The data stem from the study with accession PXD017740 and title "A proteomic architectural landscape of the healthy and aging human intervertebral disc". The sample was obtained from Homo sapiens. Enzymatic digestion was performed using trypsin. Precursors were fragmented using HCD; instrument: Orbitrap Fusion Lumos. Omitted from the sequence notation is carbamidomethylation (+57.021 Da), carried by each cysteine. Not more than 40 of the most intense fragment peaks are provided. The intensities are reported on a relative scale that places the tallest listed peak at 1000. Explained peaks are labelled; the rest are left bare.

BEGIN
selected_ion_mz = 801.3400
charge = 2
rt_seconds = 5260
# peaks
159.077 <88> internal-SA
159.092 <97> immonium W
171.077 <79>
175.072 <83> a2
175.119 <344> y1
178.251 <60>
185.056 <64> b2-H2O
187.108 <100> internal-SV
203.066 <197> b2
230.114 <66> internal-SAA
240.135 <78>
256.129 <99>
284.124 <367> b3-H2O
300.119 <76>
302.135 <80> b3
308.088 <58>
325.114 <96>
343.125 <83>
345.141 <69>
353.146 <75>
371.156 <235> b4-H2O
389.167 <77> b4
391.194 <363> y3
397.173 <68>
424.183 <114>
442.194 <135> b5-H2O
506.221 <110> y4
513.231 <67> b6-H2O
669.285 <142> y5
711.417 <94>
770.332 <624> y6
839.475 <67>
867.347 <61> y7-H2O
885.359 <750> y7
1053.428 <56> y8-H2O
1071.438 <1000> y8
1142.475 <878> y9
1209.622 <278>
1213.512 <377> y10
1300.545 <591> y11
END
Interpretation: DSVSAAWDTYDTDR
ID confidence: 0.99
Calculated mass: 1600.6641 Da; Precursor error: +0.8 ppm; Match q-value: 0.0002; Measured neutral mass: 1600.665 Da